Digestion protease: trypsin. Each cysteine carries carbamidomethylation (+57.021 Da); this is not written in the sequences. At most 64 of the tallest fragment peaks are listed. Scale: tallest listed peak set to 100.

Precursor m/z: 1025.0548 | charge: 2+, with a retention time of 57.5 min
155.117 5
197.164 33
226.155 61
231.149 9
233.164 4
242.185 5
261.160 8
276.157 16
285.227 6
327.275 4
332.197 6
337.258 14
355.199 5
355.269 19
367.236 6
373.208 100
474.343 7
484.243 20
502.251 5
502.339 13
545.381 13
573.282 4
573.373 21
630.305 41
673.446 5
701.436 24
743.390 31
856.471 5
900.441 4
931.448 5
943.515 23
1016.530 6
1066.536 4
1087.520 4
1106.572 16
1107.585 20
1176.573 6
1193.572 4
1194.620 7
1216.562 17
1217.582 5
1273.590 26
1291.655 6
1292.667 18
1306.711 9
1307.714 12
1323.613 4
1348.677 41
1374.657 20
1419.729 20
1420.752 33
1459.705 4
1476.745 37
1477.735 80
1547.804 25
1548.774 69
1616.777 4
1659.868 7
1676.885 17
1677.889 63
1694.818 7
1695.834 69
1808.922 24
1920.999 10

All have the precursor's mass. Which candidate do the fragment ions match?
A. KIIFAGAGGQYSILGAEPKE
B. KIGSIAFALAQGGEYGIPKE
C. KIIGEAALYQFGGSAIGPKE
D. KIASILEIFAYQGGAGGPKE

A, peptide KIIFAGAGGQYSILGAEPKE. Matched fragment ions of the b and y series: 22 for A, 5 for B, 7 for C and 5 for D.

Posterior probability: 99%
Assignments: 226.155: int PK, 233.164: int IF-28, 242.185: b2, 261.160: int IF, 276.157: y2, 327.275: a3, 332.197: int IFA, 337.258: b3-18, 355.199: y3-18, 355.269: b3, 373.208: y3, 474.343: a4, 484.243: y4-18, 502.251: y4, 502.339: b4, 545.381: a5, 573.282: y5, 573.373: b5, 630.305: y6, 701.436: b7, 743.390: y7, 856.471: y8, 943.515: y9, 1016.530: parent-17^2, 1106.572: y10, 1217.582: y11-17, 1291.655: y12, 1306.711: b13, 1307.714: b13+i, 1348.677: y13, 1419.729: y14, 1459.705: y15-17, 1476.745: y15, 1659.868: b17-17, 1676.885: b17, 1694.818: y17, 1920.999: y19